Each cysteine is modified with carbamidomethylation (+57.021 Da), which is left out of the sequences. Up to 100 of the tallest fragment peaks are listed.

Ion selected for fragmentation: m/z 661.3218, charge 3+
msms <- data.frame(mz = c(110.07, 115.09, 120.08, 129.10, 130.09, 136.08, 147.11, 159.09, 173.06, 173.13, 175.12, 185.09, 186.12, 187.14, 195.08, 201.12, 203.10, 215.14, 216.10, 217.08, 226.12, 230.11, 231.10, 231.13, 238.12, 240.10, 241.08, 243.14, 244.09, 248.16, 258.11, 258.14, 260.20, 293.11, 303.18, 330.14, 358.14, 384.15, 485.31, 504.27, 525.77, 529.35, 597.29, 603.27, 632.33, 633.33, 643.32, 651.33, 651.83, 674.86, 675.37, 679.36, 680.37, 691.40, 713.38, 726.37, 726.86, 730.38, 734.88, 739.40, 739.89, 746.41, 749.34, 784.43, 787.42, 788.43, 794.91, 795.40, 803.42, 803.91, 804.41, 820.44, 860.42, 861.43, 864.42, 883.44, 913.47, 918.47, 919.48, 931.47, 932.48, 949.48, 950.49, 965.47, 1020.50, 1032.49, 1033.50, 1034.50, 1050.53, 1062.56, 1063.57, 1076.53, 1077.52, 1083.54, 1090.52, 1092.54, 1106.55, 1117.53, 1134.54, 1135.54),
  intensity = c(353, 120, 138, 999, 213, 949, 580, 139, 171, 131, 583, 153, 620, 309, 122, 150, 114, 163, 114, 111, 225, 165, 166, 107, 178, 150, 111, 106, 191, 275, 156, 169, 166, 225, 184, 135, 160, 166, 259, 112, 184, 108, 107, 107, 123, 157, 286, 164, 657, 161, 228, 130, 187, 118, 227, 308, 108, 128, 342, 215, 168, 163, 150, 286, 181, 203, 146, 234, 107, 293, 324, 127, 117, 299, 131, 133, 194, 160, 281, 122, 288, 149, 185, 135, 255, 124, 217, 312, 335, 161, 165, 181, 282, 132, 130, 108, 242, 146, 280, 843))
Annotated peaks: [(129.10, "y_1-H2O"), (136.08, "imm Y"), (147.11, "y_1"), (110.07, "imm H"), (1050.53, "y_9"), (804.41, "y_14++ isotope"), (803.91, "y_14++"), (784.43, "y_7"), (485.31, "y_4"), (795.40, "y_14-NH3++"), (1033.50, "y_9-NH3"), (739.40, "y_13++"), (130.09, "y_1-NH3"), (913.47, "y_8"), (525.77, "y_9++"), (260.20, "y_2"), (674.86, "y_12++"), (358.14, "b_3-H2O"), (185.09, "a_2"), (749.34, "b_13++"), (794.91, "y_14-H2O++"), (730.38, "y_13-H2O++"), (195.08, "b_2-H2O")]
Peptide call: (pyro)-QTYEEGLKHEANNPQLK [99%]
Formula: C86H132N24O30; Monoisotopic mass: 1980.9541 Da; Share of listed intensity explained: 31%; Backbone bonds with an ion: 9 of 16; Stretches of unproven order: Q1-Y3, G6-K8, A11-N13, P14-Q15

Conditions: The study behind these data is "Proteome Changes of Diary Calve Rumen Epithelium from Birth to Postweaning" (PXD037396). The sample was obtained from Bos taurus. Conditions of this sample: strain: Holstein; material: rumen epithelium. Proteins were digested with trypsin. MS/MS on Q Exactive HF, fragmentation by HCD.